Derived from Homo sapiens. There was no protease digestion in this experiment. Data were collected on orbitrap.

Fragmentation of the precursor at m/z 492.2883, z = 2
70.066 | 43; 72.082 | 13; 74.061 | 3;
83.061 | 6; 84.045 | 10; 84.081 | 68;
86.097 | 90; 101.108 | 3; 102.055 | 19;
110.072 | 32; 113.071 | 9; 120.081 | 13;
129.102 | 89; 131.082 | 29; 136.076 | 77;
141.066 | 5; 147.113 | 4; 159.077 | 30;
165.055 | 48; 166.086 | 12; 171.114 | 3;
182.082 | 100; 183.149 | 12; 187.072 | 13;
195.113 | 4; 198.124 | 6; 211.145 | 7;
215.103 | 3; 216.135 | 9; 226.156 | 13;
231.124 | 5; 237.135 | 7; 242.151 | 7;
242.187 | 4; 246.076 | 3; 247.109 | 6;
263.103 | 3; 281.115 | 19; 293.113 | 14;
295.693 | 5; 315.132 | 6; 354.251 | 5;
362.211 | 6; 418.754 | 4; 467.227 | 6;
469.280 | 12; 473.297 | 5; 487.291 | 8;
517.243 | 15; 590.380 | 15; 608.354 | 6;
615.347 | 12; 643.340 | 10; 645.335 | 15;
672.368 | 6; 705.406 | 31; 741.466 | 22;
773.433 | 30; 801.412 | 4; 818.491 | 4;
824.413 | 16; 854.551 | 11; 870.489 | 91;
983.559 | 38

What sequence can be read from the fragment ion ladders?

With m/z 492.2883 and charge 2+, the precursor has a neutral mass of 982.562 Da.

Stepping through the y ions from the C-terminus, beginning from water plus a proton (19.018):
y1 166.086: +147.068 = F
y2 281.115: +115.029 = D
y4 517.243: +236.128 = a gap (could be H + V, in either order)
y5 645.335: +128.092 = K
y6 773.433: +128.098 = K
y7 870.489: +97.056 = P
Last y ion to MH+: 113.08 = L/I

The b ions, taken from the N-terminus, build up from a proton (1.007):
b2 211.145: +210.138 = a gap (could be L/I + P, in either order)
b(n) 818.491: +607.346 = a stretch that the mass alone does not identify
From the end of the b ladder to the whole peptide (MH+, less water): 147.07 = F

What the steps support is LPKK{236.128}DF; they leave the rest open. L stands for leucine or isoleucine, which have the same mass.

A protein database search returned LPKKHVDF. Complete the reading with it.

The gap of 236.128 is HV, calculated 236.127.
Whole peptide: calculated 982.560 Da, measured 982.562.

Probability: 0.99
Fragment matches: 166.086 y(1) | 281.115 y(2) | 517.243 y(4) | 645.335 y(5) | 773.433 y(6) | 870.489 y(7) | 211.145 b(2) | 818.491 b(7) | 263.103 y(2)-H2O | 183.149 a(2) | 354.251 int(PKK) | 590.380 int(PKKHV) | 705.406 int(PKKHVD) | 70.066 immonium P | 72.082 immonium V | 84.081 immonium K-NH3 | 86.097 immonium L/I | 101.108 immonium K | 110.072 immonium H | 120.081 immonium F